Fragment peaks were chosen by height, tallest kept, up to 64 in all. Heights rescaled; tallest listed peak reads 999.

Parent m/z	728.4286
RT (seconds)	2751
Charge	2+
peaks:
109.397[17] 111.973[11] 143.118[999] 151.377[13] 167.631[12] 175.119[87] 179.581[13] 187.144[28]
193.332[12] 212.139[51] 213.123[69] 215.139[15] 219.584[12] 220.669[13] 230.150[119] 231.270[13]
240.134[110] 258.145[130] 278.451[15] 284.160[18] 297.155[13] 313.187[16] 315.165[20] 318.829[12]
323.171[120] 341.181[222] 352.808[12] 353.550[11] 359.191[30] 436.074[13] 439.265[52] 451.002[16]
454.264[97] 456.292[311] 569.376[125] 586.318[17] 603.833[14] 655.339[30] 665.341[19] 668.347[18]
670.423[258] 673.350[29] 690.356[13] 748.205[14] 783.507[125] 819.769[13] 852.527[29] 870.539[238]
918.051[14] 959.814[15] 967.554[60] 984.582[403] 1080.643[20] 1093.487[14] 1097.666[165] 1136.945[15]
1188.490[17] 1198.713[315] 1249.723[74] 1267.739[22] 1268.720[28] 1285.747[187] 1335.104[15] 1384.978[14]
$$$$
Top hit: (cam)-ISTLNSLTLPALR, 0.80
Neutral mass: 1454.843 Da
Fragment ions:
y1: 175.119
y4: 456.292
y5: 569.376
y6: 670.423
y7: 783.507
y8: 870.539
y9: 984.582
y10: 1097.666
y11: 1198.713
y12: 1285.747
b2: 258.145
b3: 359.191
b5: 586.318
b6: 673.350
y4-NH3: 439.265
y8-H2O: 852.527
y9-NH3: 967.554
y10-NH3: 1080.643
y12-H2O: 1267.739
y12-NH3: 1268.720
b2-H2O: 240.134
b3-H2O: 341.181
b4-H2O: 454.264
b6-H2O: 655.339
a1: 143.118
a2: 230.150
int(TL-CO): 187.144
int(TL): 215.139
int(LNS-H2O): 297.155
int(LNS): 315.165

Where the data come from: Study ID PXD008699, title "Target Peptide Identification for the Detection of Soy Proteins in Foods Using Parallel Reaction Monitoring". The sample analysed here came from Glycine max. Experimental condition: material: seed (soy ingredient); extract: Tris-HCl urea DTT PVPP buffer, tryptic digest. Peptides were generated by digestion with trypsin. Instrument: Q Exactive, HCD.